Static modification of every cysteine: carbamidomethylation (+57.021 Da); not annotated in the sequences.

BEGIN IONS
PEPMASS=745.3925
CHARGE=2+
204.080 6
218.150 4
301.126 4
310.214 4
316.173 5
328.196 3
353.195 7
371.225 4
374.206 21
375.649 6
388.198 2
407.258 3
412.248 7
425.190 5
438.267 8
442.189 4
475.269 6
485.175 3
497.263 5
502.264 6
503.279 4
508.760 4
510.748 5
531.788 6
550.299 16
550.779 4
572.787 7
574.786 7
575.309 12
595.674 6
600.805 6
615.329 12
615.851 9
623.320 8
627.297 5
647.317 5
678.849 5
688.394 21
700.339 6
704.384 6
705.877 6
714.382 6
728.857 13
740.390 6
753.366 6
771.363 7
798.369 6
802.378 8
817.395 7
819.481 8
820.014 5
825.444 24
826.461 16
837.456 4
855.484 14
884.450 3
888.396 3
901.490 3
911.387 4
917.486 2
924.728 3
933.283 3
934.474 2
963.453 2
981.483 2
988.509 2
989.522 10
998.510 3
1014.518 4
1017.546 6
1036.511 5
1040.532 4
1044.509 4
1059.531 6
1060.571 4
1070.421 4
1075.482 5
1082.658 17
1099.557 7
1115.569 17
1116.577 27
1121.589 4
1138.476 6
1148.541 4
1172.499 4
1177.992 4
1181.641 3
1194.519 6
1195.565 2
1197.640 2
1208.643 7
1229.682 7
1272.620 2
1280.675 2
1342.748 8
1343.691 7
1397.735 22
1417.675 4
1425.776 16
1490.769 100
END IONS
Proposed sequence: M(+15.99)LIQYHLTQQAK
Estimated probability: 0.99
Molecular formula: C66H108N18O19S | Calculated monoisotopic mass: 1488.7759 Da | Precursor mass error: -3.6 ppm | Bonds covered: 11 of 11 | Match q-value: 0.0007 | Specificity: one end was not made by the enzyme | Order not shown by the fragments: none
Ions assigned: 218.150 (y2) | 575.309 (y5) | 688.394 (y6) | 825.444 (y7) | 988.509 (y8) | 1116.577 (y9) | 1229.682 (y10) | 615.329 (y10^2+) | 1342.748 (y11) | 374.206 (b3) | 502.264 (b4) | 802.378 (b6) | 508.760 (b8^2+) | 572.787 (b9^2+) | 1272.620 (b10) | 1343.691 (b11) | 328.196 (y3-H2O) | 1099.557 (y9-NH3) | 438.267 (b4-CH4SO) | 647.317 (b5-H2O) | 998.510 (b8-H2O)

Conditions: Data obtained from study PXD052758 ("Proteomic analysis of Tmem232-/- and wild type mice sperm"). The sample was obtained from Mus musculus. Conditions of this sample: material: sperm from caudal epididymis; time: 8 weeks old; multiplexed genotypes: Tmem232 knockout and wild type. Digestion was done with trypsin. For these measurements the instrument was timsTOF Pro. Fragments with a clear isotope pattern were recalculated as singly charged ions.